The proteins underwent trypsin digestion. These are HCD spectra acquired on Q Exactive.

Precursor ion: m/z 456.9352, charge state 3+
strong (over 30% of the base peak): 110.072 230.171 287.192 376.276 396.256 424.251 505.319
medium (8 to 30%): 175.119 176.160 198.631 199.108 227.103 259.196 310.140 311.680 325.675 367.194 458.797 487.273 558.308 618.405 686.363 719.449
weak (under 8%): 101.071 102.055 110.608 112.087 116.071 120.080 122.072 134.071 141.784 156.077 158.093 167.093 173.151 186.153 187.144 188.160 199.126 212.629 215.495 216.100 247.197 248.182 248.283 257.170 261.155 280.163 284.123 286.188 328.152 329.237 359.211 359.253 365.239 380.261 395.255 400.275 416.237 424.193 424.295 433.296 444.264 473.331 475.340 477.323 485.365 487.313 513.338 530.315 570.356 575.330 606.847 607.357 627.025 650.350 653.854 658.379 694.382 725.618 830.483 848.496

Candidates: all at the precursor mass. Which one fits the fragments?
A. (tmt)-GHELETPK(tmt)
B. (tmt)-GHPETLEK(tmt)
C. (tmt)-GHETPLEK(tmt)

B, (tmt)-GHPETLEK(tmt). Matched b and y ions by option: 5 for A, 11 for B and 6 for C.

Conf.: near certain
Ion assignments: {"y1": 376.28, "y2": 505.32, "y3": 618.41, "y4": 719.45, "y5": 848.50, "b1": 287.19, "b2": 424.25, "b2(2+)": 212.63, "b3(2+)": 261.16, "b4": 650.35, "b4(2+)": 325.68, "y1-NH3": 359.25, "y2-H2O": 487.31, "y5-H2O": 830.48, "y5-NH3(2+)": 416.24, "b5-H2O(2+)": 367.19, "a1": 259.20, "a2": 396.26, "PE-CO internal": 199.11, "PE internal": 227.10, "PET-H2O internal": 310.14, "PET internal": 328.15, "imm. E": 102.06, "imm. H": 110.07, "cleaved tag": 230.17}